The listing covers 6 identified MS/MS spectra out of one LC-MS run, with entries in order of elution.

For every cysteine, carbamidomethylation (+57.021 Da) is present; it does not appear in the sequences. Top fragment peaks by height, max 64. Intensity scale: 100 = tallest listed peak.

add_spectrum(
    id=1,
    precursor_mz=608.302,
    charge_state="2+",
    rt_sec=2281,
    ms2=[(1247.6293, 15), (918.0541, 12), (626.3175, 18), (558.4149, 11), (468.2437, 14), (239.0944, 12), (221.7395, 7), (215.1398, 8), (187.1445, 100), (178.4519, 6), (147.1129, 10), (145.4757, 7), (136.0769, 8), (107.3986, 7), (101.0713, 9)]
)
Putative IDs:
  TLDM[+15.9949]IGTYSAK (high)
Matched intensity: 65%; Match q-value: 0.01; From protein: Lipoprotein (HMPREF9195_00177, A0AA87TG25); Location: 122-132
Matched peaks: 187.1445 a2; 626.3175 y6; 468.2437 y4; 147.1129 y1; 215.1398 b2; 136.0769 immonium Y

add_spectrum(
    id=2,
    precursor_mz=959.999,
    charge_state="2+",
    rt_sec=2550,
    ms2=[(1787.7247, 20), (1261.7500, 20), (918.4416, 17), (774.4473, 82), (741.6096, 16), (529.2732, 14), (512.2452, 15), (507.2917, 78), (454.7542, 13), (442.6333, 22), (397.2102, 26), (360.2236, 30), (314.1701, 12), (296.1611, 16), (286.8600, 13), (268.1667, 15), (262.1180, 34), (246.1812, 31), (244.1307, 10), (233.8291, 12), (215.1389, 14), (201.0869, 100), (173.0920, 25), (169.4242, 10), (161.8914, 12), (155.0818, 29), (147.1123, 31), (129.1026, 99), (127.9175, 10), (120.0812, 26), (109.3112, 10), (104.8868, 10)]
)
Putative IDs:
  EALTSDKTANNPGIFNVK (high)
Matched intensity: 77%; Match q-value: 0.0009; From protein: Phosphate/phosphite/phosphonate ABC transporter, periplasmic binding protein (HMPREF9195_00024, A0AA87TFY4); Location: 301-318
Matched peaks: 201.0869 b2; 129.1026 y1-H2O; 774.4473 y7; 507.2917 y4; 262.1180 internal FN; 147.1123 y1; 246.1812 y2; 360.2236 y3; 155.0818 internal PG; 120.0812 immonium F; 397.2102 b4-H2O; 173.0920 a2; 296.1611 b3-H2O; 268.1667 internal PGI; 529.2732 internal PGIFN; 215.1389 internal LT; 314.1701 b3; 244.1307 internal DK

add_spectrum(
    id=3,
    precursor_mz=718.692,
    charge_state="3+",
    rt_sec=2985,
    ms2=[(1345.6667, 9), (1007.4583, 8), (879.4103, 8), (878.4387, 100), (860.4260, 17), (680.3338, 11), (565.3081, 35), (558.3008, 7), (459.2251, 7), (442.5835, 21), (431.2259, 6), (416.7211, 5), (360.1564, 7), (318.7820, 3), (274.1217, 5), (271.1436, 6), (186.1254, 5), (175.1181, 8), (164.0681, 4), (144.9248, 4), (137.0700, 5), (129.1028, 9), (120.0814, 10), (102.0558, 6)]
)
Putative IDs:
  LCKPDFVVSTEPTDGGIYR (high)
Matched intensity: 67%; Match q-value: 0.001; From protein: Peptidase M20 dimerisation domain-containing protein (HMPREF9195_00458, A0AA87TFN8); Location: 171-189
Matched peaks: 878.4387 y8; 565.3081 y5; 860.4260 b7; 680.3338 y6; 120.0814 immonium F; 175.1181 y1; 360.1564 internal PDF; 459.2251 internal PDFV; 102.0558 immonium E; 274.1217 b2

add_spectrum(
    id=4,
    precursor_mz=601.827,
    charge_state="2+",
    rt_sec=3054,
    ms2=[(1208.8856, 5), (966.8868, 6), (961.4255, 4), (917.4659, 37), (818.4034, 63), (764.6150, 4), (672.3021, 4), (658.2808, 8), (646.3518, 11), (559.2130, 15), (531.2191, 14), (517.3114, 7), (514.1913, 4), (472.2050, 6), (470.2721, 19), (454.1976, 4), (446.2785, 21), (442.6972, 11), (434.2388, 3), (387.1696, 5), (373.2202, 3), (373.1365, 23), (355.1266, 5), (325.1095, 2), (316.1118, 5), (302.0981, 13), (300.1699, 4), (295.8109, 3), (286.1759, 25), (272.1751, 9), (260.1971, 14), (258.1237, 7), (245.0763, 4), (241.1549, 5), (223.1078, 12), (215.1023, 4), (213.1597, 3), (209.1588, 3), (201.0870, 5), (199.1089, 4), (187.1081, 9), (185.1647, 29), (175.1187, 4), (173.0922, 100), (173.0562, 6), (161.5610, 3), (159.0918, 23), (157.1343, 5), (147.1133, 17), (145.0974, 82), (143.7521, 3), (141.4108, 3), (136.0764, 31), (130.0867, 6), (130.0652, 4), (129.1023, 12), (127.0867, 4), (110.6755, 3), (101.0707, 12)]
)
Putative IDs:
  TAIVGDEAWIK (very high)
Matched intensity: 70%; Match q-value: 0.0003; From protein: ABC transporter substrate-binding protein (HMPREF9195_00521, A0AA87NSU5); Location: 226-236
Matched peaks: 173.0922 b2; 145.0974 a2; 818.4034 y7; 917.4659 y8; 185.1647 internal IV-CO; 286.1759 b3; 373.1365 internal GDEA; 159.0918 immonium W; 446.2785 y3; 147.1133 y1; 260.1971 y2; 302.0981 internal GDE; 129.1023 y1-H2O; 646.3518 y5; 272.1751 internal WI-CO; 517.3114 y4; 258.1237 internal AW; 130.0867 y1-NH3; 173.0562 internal GD; 201.0870 internal EA; 316.1118 internal DEA; 300.1699 internal WI; 245.0763 internal DE; 213.1597 internal IV

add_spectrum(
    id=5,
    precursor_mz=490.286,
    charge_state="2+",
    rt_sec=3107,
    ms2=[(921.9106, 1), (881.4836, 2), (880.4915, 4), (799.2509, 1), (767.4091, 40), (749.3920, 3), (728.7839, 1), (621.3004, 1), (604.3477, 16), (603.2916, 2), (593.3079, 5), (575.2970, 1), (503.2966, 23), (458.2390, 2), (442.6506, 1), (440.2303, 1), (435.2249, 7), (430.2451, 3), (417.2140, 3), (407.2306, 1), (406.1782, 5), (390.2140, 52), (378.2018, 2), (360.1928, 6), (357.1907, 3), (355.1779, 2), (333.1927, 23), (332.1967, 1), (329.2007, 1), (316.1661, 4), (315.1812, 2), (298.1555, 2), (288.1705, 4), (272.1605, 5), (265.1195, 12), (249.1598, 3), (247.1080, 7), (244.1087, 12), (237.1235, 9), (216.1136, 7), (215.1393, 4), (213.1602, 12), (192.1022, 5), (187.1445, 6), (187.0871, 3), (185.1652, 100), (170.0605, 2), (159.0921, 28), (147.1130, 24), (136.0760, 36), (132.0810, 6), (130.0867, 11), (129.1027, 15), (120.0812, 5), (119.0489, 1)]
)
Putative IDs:
  VIYTIGWK (very high)
Matched intensity: 88%; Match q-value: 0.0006; From protein: Ig-like domain-containing protein (HMPREF9195_00510, A0AA87TFS6); Location: 1139-1146
Matched peaks: 185.1652 a2; 390.2140 y3; 767.4091 y6; 136.0760 immonium Y; 159.0921 immonium W; 147.1130 y1; 503.2966 y4; 333.1927 y2; 604.3477 y5; 129.1027 y1-H2O; 265.1195 internal YT; 244.1087 internal GW; 213.1602 b2; 130.0867 y1-NH3; 237.1235 internal YT-CO; 216.1136 internal GW-CO; 247.1080 internal YT-H2O; 435.2249 internal YTIG; 187.1445 internal TI-CO; 360.1928 internal IYT-H2O; 272.1605 internal TIG; 316.1661 y2-NH3; 215.1393 internal TI; 880.4915 y7; 749.3920 y6-H2O; 357.1907 internal IGW; 378.2018 internal IYT; 458.2390 internal TIGW; 315.1812 y2-H2O

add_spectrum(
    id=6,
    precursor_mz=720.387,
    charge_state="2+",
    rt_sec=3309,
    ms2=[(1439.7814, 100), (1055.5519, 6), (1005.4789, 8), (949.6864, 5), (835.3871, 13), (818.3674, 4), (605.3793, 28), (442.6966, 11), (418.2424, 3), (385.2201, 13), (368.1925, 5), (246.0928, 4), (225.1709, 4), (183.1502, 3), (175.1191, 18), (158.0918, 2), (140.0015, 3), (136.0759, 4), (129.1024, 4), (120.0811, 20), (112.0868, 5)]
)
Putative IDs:
  RLDYTADGLFLR (high)
Matched intensity: 41%; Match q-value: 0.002; From protein: PpiC domain-containing protein (HMPREF9195_01846, A0AA87TEE2); Location: 49-60
Matched peaks: 605.3793 y5; 120.0811 immonium F; 175.1191 y1; 385.2201 b3; 1055.5519 y9; 112.0868 immonium R-NH3; 368.1925 b3-NH3; 136.0759 immonium Y; 818.3674 b7-NH3; 418.2424 y3-NH3; 158.0918 y1-NH3

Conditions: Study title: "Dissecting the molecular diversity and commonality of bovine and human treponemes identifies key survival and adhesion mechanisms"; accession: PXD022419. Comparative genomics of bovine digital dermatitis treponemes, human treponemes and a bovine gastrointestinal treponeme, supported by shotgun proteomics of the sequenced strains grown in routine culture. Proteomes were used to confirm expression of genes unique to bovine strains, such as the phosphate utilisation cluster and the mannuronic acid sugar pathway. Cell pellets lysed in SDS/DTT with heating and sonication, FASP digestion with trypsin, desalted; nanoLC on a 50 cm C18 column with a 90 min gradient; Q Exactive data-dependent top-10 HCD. Conditions of this sample: material: cell pellet. Cleavage enzyme: trypsin. What were the spectra measured on? Q Exactive.